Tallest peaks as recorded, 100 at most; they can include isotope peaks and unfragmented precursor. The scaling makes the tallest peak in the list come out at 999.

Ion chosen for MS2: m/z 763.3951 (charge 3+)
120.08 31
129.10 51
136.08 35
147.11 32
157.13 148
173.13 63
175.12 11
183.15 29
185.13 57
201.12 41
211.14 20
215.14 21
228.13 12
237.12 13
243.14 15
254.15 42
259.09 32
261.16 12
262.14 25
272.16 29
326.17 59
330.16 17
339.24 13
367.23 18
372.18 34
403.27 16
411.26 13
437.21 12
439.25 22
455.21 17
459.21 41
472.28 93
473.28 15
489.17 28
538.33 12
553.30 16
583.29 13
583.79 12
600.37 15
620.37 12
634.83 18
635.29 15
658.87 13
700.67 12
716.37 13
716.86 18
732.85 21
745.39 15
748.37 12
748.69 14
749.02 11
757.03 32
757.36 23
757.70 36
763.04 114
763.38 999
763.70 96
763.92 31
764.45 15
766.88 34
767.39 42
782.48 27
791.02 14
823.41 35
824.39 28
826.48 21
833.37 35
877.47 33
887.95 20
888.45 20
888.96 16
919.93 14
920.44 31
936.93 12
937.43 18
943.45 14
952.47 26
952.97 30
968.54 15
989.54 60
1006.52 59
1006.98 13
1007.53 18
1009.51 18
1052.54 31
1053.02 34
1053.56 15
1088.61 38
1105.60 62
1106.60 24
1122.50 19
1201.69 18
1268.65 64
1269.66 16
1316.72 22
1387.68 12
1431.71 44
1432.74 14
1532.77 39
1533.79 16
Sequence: ALSLEEITYYVENYKPLDK (firm)
Elemental formula: C106H162N22O34; Calculated mass: 2287.1624 Da; Bond coverage: 14 of 18; Protein: dTTP/UTP pyrophosphatase (Celly_3152, F0RE14); Protein positions: 135-153; Neutral mass: 2287.163 Da; Order not shown by the fragments: A1-L2, E6-I7, N13-Y14, P16-L17
Peak labels:
147.11	y1
262.14	y2
472.28	y4
600.37	y5
877.47	y7
1006.52	y8
1105.60	y9
553.30	y9^2
1268.65	y10
634.83	y10^2
1431.71	y11
716.37	y11^2
1532.77	y12
766.88	y12^2
887.95	y14^2
952.47	y15^2
1052.54	y17^2
185.13	b2
272.16	b3
129.10	y1-18
943.45	y15-18^2
254.15	b3-18
367.23	b4-18
157.13	a2
326.17	int PLD
330.16	int SLE
372.18	int LEE
459.21	int SLEE
136.08	immonium Y
473.28	y4 iso1
767.39	y12^2 iso1
888.45	y14^2 iso1
952.97	y15^2 iso1
1007.53	y8 iso1
1106.60	y9 iso1
1533.79	y12 iso1

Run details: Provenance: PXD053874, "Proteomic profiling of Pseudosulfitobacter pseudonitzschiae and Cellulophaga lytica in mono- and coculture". The study's record names Cellulophaga lytica and Pseudosulfitobacter pseudonitzschiae. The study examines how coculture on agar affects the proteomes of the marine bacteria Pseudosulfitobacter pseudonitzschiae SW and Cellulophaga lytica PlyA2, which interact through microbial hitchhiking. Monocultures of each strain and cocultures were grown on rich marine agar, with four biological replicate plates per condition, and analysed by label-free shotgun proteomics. The sample: material: cells from agar colonies; medium: RMAR agar (1.2% agar). The proteins had been digested by trypsin. Tandem mass spectra were obtained on Orbitrap Exploris 480 by means of HCD fragmentation.